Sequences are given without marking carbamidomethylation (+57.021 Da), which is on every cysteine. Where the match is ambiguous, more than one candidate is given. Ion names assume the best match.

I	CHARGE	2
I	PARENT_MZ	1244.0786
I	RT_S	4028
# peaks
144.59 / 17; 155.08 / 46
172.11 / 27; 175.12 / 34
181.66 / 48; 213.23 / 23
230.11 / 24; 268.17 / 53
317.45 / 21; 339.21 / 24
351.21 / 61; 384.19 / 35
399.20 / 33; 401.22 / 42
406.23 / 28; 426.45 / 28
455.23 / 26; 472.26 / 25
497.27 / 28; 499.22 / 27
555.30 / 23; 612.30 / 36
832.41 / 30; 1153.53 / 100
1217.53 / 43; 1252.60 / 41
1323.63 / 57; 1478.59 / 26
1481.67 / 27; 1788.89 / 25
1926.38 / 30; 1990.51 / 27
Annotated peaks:
175.12 → y1 +R
401.22 → y3 +PE
472.26 → y4 +A
1217.53 → y10
230.11 → b3 +AAS
499.22 → b6 +DPG
612.30 → b7 +L
384.19 → y3-NH3
455.23 → y4-NH3
1153.53 → y10-CH4SO
268.17 → PGL internal
Putative peptide: AASDPGLTQTGTAVGTYNYM(+15.99)APER
Reliability: fairly high, 90%
Close rivals: none in contention
Chemical formula: C105H163N29O39S | Monoisotopic mass: 2486.1384 Da | Precursor error: +1.7 ppm | Protein match: Serine/threonine-protein kinase PknD (pknD, P9WI79) | Taxon: Mycobacterium tuberculosis | Precursor neutral mass: 2486.143 Da | Stretches of unproven order: A1-S3, D4-G6, T8-V14, G15-M20, P22-E23

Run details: Origin (species): Mycobacterium tuberculosis H37Rv. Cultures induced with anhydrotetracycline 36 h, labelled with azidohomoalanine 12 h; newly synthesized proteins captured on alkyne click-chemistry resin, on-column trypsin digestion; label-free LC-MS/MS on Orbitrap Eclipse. The digest was prepared with trypsin. Which instrument? Orbitrap Eclipse.